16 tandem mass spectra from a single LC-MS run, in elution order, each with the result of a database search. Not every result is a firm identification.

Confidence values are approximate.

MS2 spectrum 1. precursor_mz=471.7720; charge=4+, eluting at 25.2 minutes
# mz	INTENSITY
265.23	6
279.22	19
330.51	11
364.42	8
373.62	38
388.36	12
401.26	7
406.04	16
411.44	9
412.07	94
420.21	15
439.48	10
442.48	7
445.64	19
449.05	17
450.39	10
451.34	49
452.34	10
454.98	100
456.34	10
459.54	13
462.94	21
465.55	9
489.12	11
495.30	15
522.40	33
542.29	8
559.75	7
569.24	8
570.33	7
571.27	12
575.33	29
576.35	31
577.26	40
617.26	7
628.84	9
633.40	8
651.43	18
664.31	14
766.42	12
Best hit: [TMTpro]-N[Deamidated]HK[TMTpro]EDEAK[TMTpro] [98%]
Molecular formula: C63[13C]21H137N15[15N]6O26; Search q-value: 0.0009
Fragment annotation: [(451.34, "y1"), (522.40, "y2"), (651.43, "y3"), (766.42, "y4"), (664.31, "y6 2+"), (489.12, "y7 3+"), (420.21, "b1"), (279.22, "b2 2+"), (495.30, "b3 2+"), (559.75, "b4 2+"), (373.62, "b4 3+"), (617.26, "b5 2+"), (412.07, "b5 3+"), (454.98, "b6 3+"), (633.40, "y3-H2O"), (452.34, "y1 13C")]

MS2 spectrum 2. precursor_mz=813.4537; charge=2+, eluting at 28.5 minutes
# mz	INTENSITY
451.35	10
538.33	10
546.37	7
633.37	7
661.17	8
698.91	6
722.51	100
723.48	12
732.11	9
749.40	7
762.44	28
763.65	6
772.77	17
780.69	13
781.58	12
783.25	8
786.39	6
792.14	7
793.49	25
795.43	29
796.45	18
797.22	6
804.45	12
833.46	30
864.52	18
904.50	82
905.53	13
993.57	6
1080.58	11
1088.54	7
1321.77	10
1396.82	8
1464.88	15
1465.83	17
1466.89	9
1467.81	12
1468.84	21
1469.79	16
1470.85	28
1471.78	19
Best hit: [TMTpro]-PGSSEAAPSSK[TMTpro] [99%]
Molecular formula: C57[13C]14H118N14[15N]4O24; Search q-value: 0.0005
Fragment annotation: [(451.35, "y1"), (538.33, "y2"), (722.51, "y4"), (793.49, "y5"), (864.52, "y6"), (993.57, "y7"), (1080.58, "y8"), (546.37, "b3"), (633.37, "b4"), (762.44, "b5"), (833.46, "b6"), (904.50, "b7"), (1088.54, "b9"), (804.45, "precursor-H2O 2+"), (723.48, "y4 13C"), (905.53, "b7 13C")]

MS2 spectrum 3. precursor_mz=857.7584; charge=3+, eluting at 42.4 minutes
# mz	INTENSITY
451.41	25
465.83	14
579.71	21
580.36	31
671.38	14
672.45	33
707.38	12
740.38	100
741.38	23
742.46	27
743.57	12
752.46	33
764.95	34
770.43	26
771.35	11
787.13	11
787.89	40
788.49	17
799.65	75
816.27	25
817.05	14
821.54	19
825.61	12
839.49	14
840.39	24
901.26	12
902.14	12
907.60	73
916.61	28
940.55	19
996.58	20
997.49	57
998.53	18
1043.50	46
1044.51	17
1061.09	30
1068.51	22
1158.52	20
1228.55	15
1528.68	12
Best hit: [TMTpro]-HTQVC[Carbamidomethyl]IN[Deamidated]GQC[Carbamidomethyl]AGSIC[Carbamidomethyl]EK[TMTpro] [98%]
Molecular formula: C93[13C]14H177N27[15N]4O35S3; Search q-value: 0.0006
Fragment annotation: [(451.41, "y1"), (580.36, "y2"), (740.38, "y3"), (940.55, "y5"), (997.49, "y6"), (1068.51, "y7"), (1228.55, "y8"), (707.38, "y10 2+"), (1528.68, "y11"), (764.95, "y11 2+"), (821.54, "y12 2+"), (901.26, "y13 2+"), (671.38, "b3"), (770.43, "b4"), (465.83, "b5 2+"), (1043.50, "b6"), (1158.52, "b7"), (579.71, "b7 2+"), (672.45, "b9 2+"), (787.89, "b11 2+"), (816.27, "b12 2+"), (916.61, "b14 2+"), (996.58, "b15 2+"), (1061.09, "b16 2+"), (907.60, "b14-H2O 2+"), (742.46, "a4"), (752.46, "b10 2+ or b4-H2O"), (741.38, "y3 13C"), (771.35, "b4 13C"), (998.53, "y6 13C"), (1044.51, "b6 13C")]

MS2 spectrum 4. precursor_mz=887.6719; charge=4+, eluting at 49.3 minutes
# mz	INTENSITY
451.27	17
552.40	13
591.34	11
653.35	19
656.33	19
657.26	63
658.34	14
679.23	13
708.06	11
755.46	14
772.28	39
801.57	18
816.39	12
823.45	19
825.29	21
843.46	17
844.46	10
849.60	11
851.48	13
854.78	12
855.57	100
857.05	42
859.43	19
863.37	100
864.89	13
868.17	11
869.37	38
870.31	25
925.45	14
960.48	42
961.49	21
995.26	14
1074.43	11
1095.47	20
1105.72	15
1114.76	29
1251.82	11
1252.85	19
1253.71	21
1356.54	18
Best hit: [TMTpro]-AFPQPDPQRPQMPGHSGPGGEGGGGGGEGWGAGR as its M+1 isotope [60%]
Fragment annotation: [(1074.43, "y13"), (708.06, "y17 2+"), (925.45, "y22 2+"), (849.60, "b12 2+"), (772.28, "y8-NH3"), (863.37, "y28 3+ or b23 3+"), (960.48, "y11 or b6")]

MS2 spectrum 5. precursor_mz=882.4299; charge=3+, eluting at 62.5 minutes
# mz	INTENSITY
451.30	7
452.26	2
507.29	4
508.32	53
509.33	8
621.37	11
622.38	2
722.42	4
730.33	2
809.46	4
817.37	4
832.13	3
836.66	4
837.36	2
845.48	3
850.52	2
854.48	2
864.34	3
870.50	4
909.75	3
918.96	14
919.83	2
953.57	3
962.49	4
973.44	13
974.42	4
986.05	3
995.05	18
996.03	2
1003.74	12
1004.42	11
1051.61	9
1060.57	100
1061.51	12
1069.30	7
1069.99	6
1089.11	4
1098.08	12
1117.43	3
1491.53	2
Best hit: [TMTpro]-FDYSGVGSSDGN[Deamidated]SEESTLGK[TMTpro] [90%]
Molecular formula: C100[13C]14H175N23[15N]4O44; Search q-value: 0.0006
Fragment annotation: [(451.30, "y1"), (508.32, "y2"), (621.37, "y3"), (722.42, "y4"), (809.46, "y5"), (837.36, "y14 2+"), (452.26, "b1"), (730.33, "b3"), (817.37, "b4"), (973.44, "b6"), (1117.43, "b8"), (1491.53, "b12"), (854.48, "b14 2+"), (918.96, "b15 2+"), (962.49, "b16 2+"), (1098.08, "b19 2+"), (845.48, "b14-H2O 2+"), (1003.74, "b17-H2O 2+"), (1060.57, "b18-H2O 2+"), (509.33, "y2 13C"), (622.38, "y3 13C"), (974.42, "b6 13C")]

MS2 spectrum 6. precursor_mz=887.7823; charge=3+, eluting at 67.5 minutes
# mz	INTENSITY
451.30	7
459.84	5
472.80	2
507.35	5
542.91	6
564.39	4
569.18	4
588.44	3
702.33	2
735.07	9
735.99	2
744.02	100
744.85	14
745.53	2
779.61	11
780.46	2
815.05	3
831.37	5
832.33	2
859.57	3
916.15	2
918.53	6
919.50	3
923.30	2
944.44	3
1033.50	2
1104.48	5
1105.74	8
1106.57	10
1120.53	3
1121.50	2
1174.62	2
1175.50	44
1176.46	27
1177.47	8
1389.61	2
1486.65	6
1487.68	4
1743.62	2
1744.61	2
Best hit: [TMTpro]-YYAELC[Carbamidomethyl]APPGN[Deamidated]SDPEQLK[TMTpro] [90%]
Molecular formula: C106[13C]14H183N23[15N]4O38S; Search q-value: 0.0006
Fragment annotation: [(451.30, "y1"), (564.39, "y2"), (918.53, "y5"), (459.84, "y5 2+"), (1033.50, "y6"), (1120.53, "y7"), (1389.61, "y10"), (1486.65, "y11"), (744.02, "y11 2+"), (779.61, "y12 2+"), (859.57, "y13 2+"), (702.33, "b3"), (831.37, "b4"), (944.44, "b5"), (472.80, "b5 2+"), (1104.48, "b6"), (1175.50, "b7"), (815.05, "b12 2+"), (1743.62, "b13"), (735.07, "y11-H2O 2+"), (832.33, "b4 13C"), (919.50, "y5 13C"), (1121.50, "y7 13C"), (1176.46, "b7 13C"), (1487.68, "y11 13C"), (1744.61, "b13 13C")]

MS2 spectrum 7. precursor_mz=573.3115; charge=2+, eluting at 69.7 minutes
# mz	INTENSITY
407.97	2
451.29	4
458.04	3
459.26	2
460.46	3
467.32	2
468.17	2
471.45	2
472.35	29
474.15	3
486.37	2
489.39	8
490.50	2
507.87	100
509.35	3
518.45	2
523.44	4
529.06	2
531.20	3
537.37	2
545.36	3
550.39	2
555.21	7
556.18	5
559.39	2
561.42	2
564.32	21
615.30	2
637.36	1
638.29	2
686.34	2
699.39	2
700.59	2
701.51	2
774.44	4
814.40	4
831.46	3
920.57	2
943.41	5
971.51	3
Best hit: [TMTpro]-YFAQEAL [70%]; [TMTpro]-YFAQEAI [15%]
Fragment annotation (first sequence): [(531.20, "y5"), (468.17, "b1"), (814.40, "b4"), (943.41, "b5"), (564.32, "precursor-H2O 2+")]

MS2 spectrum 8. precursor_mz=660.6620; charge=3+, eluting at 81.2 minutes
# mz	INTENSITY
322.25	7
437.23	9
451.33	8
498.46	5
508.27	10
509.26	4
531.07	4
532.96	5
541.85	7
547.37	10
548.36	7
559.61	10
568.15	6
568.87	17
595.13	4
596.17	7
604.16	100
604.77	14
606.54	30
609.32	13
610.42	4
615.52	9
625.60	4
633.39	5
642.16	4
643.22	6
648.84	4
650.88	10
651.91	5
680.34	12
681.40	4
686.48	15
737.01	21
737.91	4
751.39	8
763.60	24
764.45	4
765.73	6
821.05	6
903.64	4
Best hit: [TMTpro]-SITEMESFAATADFR [99%]
Molecular formula: C80[13C]7H135N19[15N]2O29S; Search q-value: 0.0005; Peptide ends: one end was not made by the enzyme
Fragment annotation: [(322.25, "y2"), (437.23, "y3"), (508.27, "y4"), (609.32, "y5"), (680.34, "y6"), (751.39, "y7"), (541.85, "b7 2+"), (615.52, "b8 2+"), (650.88, "b9 2+"), (686.48, "b10 2+"), (737.01, "b11 2+"), (903.64, "b14 2+"), (763.60, "b12-H2O 2+"), (821.05, "b13-H2O 2+"), (606.54, "b8-H2O 2+ or b3"), (509.26, "y4 13C"), (610.42, "y5 13C"), (681.40, "y6 13C")]

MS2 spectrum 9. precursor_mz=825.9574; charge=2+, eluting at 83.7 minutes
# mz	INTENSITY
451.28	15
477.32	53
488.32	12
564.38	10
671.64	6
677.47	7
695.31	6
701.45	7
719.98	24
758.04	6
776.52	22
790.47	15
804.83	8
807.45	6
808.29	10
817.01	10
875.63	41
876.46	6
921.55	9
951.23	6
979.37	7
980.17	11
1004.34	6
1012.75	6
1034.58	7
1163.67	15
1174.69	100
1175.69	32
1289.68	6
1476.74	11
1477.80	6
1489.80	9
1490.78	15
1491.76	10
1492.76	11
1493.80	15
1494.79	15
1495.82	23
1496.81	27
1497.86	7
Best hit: [TMTpro]-GN[Deamidated]SIIMLEALER [99%]
Molecular formula: C65[13C]7H124N16[15N]2O23S; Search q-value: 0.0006
Fragment annotation: [(488.32, "y4"), (1174.69, "y10"), (1289.68, "y11"), (477.32, "b2"), (564.38, "b3"), (677.47, "b4"), (790.47, "b5"), (921.55, "b6"), (1034.58, "b7"), (1163.67, "b8"), (1476.74, "b11"), (817.01, "precursor-H2O 2+"), (1175.69, "y10 13C"), (1477.80, "b11 13C")]

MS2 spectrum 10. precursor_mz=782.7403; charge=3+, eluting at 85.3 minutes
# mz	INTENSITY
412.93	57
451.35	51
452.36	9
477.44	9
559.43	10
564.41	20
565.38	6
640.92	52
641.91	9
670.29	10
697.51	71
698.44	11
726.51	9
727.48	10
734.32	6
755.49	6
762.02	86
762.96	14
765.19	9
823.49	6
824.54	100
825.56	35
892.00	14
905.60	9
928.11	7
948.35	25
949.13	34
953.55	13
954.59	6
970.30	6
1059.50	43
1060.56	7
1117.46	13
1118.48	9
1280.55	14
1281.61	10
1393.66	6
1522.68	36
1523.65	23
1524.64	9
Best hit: [TMTpro]-YEEEN[Deamidated]FYLEPYLK[TMTpro] [95%]
Molecular formula: C99[13C]14H162N16[15N]4O33; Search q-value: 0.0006
Fragment annotation: [(451.35, "y1"), (564.41, "y2"), (727.48, "y3"), (824.54, "y4"), (412.93, "y4 2+"), (953.55, "y5"), (477.44, "y5 2+"), (726.51, "b3"), (970.30, "b5"), (1117.46, "b6"), (559.43, "b6 2+"), (1280.55, "b7"), (640.92, "b7 2+"), (1393.66, "b8"), (697.51, "b8 2+"), (1522.68, "b9"), (762.02, "b9 2+"), (892.00, "b11 2+"), (948.35, "b12 2+"), (452.36, "y1 13C"), (565.38, "y2 13C"), (825.56, "y4 13C"), (954.59, "y5 13C"), (1118.48, "b6 13C"), (1281.61, "b7 13C"), (1523.65, "b9 13C")]

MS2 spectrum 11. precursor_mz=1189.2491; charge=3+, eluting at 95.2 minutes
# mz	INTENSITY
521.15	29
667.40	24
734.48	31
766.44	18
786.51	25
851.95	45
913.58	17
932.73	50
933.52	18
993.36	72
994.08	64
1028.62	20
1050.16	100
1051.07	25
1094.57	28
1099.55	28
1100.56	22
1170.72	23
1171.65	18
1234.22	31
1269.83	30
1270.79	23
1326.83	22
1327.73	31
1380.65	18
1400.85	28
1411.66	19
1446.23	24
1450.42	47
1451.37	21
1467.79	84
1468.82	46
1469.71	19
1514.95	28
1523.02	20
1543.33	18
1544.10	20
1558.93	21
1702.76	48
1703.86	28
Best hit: [TMTpro]-SHC[Carbamidomethyl]IAEVEN[Ammonia-loss]DEMPADLPSLAADFVESK[TMTpro] [35%]
Fragment annotation: [(667.40, "y3"), (766.44, "y4"), (913.58, "y5"), (1028.62, "y6"), (1099.55, "y7"), (1170.72, "y8"), (1467.79, "y11"), (734.48, "y11 2+"), (932.73, "y15 2+"), (786.51, "b11 2+"), (1702.76, "b12"), (851.95, "b12 2+"), (993.36, "b15 2+"), (1050.16, "b16 2+"), (1234.22, "b20 2+"), (1269.83, "b21 2+"), (1400.85, "b23 2+"), (1450.42, "b24 2+"), (1514.95, "b25 2+"), (1100.56, "y7 13C"), (1171.65, "y8 13C"), (1468.82, "y11 13C"), (1703.86, "b12 13C")]

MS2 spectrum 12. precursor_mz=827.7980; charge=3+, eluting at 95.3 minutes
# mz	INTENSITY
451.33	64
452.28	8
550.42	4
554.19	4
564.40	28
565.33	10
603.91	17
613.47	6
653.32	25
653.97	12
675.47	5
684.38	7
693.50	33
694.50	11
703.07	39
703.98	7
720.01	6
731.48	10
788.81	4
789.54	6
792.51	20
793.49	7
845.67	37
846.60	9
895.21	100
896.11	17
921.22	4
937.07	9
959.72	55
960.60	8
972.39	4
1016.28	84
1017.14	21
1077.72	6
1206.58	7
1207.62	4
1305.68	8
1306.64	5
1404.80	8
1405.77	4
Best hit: [TMTpro]-MQ[Deamidated]VNAEEVVVGDLVEIK[TMTpro] [80%]; [TMTpro]-MQVN[Deamidated]AEEVVVGDLVEIK[TMTpro] [10%]
Fragment annotation (first sequence): [(451.33, "y1"), (564.40, "y2"), (693.50, "y3"), (792.51, "y4"), (1077.72, "y7"), (1206.58, "b8"), (603.91, "b8 2+"), (1305.68, "b9"), (653.32, "b9 2+"), (1404.80, "b10"), (703.07, "b10 2+"), (731.48, "b11 2+"), (788.81, "b12 2+"), (845.67, "b13 2+"), (895.21, "b14 2+"), (959.72, "b15 2+"), (1016.28, "b16 2+"), (675.47, "y3-H2O"), (452.28, "y1 13C"), (694.50, "y3 13C"), (793.49, "y4 13C"), (1207.62, "b8 13C"), (1306.64, "b9 13C"), (1405.77, "b10 13C")]

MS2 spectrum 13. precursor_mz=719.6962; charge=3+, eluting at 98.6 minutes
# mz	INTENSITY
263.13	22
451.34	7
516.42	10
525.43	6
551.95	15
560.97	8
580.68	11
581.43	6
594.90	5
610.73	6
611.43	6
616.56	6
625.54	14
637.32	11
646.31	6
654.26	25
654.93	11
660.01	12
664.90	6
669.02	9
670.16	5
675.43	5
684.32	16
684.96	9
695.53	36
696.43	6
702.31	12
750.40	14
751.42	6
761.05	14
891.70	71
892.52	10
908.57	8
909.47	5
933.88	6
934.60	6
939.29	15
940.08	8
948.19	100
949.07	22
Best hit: [TMTpro]-VTDIDNSAESAINM[Oxidation]LPF [90%]
Molecular formula: C87[13C]7H150N20[15N]2O33S; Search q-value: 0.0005; Peptide ends: one end was not made by the enzyme
Fragment annotation: [(263.13, "y2"), (637.32, "y5"), (750.40, "y6"), (908.57, "y8"), (560.97, "b8 2+"), (625.54, "b9 2+"), (669.02, "b10 2+"), (761.05, "b12 2+"), (891.70, "b14 2+"), (948.19, "b15 2+"), (551.95, "b8-H2O 2+"), (616.56, "b9-H2O 2+"), (660.01, "b10-H2O 2+"), (695.53, "b11-H2O 2+"), (934.60, "a6"), (751.42, "y6 13C"), (909.47, "y8 13C")]

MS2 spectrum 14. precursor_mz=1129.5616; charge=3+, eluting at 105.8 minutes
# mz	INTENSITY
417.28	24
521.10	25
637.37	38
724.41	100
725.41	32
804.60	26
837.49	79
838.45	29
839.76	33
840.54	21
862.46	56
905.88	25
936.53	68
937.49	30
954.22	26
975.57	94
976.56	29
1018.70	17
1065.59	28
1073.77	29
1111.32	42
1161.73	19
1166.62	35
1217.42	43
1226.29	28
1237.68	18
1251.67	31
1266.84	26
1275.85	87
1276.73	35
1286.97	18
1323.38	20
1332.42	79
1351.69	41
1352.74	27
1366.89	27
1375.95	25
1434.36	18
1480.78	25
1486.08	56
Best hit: [TMTpro]-N[Deamidated]NQSIIFENNQADLENATEVLSGYLER [70%]; [TMTpro]-NN[Deamidated]QSIIFENNQADLENATEVLSGYLER [25%]
Fragment annotation (first sequence): [(417.28, "y3"), (637.37, "y5"), (724.41, "y6"), (837.49, "y7"), (936.53, "y8"), (1065.59, "y9"), (1166.62, "y10"), (1237.68, "y11"), (1351.69, "y12"), (1480.78, "y13"), (862.46, "b5"), (975.57, "b6"), (1251.67, "b8"), (804.60, "b11 2+"), (954.22, "b14 2+"), (1018.70, "b15 2+"), (1111.32, "b17 2+"), (1161.73, "b18 2+"), (1226.29, "b19 2+"), (1275.85, "b20 2+"), (1332.42, "b21 2+"), (1375.95, "b22 2+"), (1486.08, "b24 2+"), (1266.84, "b20-H2O 2+"), (1323.38, "b21-H2O 2+"), (1366.89, "b22-H2O 2+"), (725.41, "y6 13C"), (838.45, "y7 13C"), (937.49, "y8 13C"), (976.56, "b6 13C"), (1352.74, "y12 13C")]

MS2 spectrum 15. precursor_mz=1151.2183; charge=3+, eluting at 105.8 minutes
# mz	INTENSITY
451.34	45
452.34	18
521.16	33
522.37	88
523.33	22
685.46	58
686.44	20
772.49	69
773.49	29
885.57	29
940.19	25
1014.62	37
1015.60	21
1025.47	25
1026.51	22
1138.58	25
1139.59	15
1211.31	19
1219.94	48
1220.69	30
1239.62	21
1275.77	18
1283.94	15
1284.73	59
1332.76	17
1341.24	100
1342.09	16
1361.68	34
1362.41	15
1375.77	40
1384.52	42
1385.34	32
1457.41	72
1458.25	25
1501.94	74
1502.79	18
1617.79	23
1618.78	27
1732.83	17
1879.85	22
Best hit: [TMTpro]-FDEN[Deamidated]DVITC[Carbamidomethyl]FANFESDEVELSYAK[TMTpro] [90%]
Molecular formula: C141[13C]14H229N29[15N]4O53S; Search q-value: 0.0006
Fragment annotation: [(451.34, "y1"), (522.37, "y2"), (685.46, "y3"), (772.49, "y4"), (885.57, "y5"), (1014.62, "y6"), (1025.47, "b6"), (1138.58, "b7"), (1239.62, "b8"), (1617.79, "b11"), (940.19, "b13 2+"), (1219.94, "b18 2+"), (1283.94, "b19 2+"), (1384.52, "b21 2+"), (523.33, "y2 13C"), (686.44, "y3 13C"), (773.49, "y4 13C"), (1015.60, "y6 13C"), (1139.59, "b7 13C"), (1618.78, "b11 13C")]

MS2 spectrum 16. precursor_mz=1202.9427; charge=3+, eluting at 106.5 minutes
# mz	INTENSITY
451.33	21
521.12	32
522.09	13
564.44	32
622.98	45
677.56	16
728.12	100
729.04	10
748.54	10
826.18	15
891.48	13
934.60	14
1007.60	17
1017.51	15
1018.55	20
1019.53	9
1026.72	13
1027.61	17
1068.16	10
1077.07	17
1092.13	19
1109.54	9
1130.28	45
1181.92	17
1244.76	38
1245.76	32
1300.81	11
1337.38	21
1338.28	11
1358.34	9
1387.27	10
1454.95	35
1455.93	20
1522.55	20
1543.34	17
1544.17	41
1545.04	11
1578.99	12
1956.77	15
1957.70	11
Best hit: [TMTpro]-TMLEDLGMDDEGDDDPVPLPNVN[Deamidated]AAILK[TMTpro] [85%]
Molecular formula: C143[13C]14H254N32[15N]4O55S2; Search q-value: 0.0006
Fragment annotation: [(451.33, "y1"), (564.44, "y2"), (677.56, "y3"), (748.54, "y4"), (934.60, "y6"), (1244.76, "y9"), (622.98, "y9 2+"), (1454.95, "y11"), (728.12, "y11 2+"), (826.18, "y13 2+"), (1300.81, "y22 2+"), (1007.60, "b6"), (1956.77, "b15"), (1077.07, "b17 2+"), (1181.92, "b19 2+"), (1337.38, "b22 2+"), (1522.55, "b26 2+"), (1578.99, "b27 2+"), (1068.16, "b17-H2O 2+"), (1245.76, "y9 13C"), (1455.93, "y11 13C"), (1957.70, "b15 13C")]

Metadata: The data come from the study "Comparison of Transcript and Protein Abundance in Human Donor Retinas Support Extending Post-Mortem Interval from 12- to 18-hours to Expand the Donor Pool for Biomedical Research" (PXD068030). The origin of the sample is Homo sapiens. Conditions of this sample: material: retina (macular punch inferior to fovea); mixed in multiplex: post-mortem interval 12 h and 18 h, 7 donors; fraction: high pH fraction 22% acetonitrile. Proteolysis was carried out with trypsin. The spectra come from Orbitrap Eclipse, and fragmentation was by CID. Fragment m/z values are accurate only to about 0.5.